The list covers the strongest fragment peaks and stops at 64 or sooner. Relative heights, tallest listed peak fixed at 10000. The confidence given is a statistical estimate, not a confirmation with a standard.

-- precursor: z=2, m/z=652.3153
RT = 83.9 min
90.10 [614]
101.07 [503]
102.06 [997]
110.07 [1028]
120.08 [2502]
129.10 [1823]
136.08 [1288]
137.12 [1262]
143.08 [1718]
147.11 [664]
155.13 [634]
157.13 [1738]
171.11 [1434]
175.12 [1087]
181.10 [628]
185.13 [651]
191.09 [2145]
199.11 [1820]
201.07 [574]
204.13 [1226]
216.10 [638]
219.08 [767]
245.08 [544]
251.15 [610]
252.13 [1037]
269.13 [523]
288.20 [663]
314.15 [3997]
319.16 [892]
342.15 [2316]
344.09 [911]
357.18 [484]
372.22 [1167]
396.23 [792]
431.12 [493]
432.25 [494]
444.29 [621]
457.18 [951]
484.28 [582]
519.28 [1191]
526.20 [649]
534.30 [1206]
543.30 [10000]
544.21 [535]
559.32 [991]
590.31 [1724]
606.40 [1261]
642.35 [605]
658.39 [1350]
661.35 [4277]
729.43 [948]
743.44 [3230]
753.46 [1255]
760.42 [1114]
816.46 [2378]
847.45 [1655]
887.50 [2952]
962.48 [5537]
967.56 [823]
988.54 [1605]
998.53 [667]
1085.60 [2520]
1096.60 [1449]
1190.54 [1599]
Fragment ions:
y1 +K: 147.11
y2 +G: 204.13
y3 +D: 319.16
y4 +L: 432.25
y5 +S: 519.28
y6 +A: 590.31
y7 +A: 661.35
y8 +V: 760.42
y9 +S: 847.45
y10 +D: 962.48
y11 +C[Nethylmaleimide]: 1190.54
b2 +LC[Nethylmaleimide]: 342.15
b3 +D: 457.18
b4 +S: 544.21
y1-H2O: 129.10
b4-H2O: 526.20
a2: 314.15
int. C[Nethylmaleimide]DS: 431.12
Candidate: LC[Nethylmaleimide]DSVAASLDGK, 0.99
PTMs: N-ethylmaleimide on C2
Calculated monoisotopic mass: 1302.6126 Da
Precursor mass error: +2.7 ppm
Matched intensity: 33%
Backbone bonds with an ion: 11 of 11
Species: Drosophila melanogaster
Precursor neutral mass: 1302.616 Da
Residues the ladder does not order: none
Likely co-fragmented peptide: SMPTASAVDLVGR, charge 2, m/z 652.34; its peaks: y1 175.12, b2 219.08, y4 444.29, y5 559.32, y6 658.39, y7 729.43, y8 816.46, y9 887.50, y10 988.54, y11 1085.60

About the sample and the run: organism=Drosophila melanogaster. Sample details: strain: S2R+; material: cells; silac mix: Hakai knockdown (heavy) vs lacZ control knockdown (light), forward. The peptides come from proteins digested with trypsin. Instrument: Q Exactive Plus; fragmentation: HCD.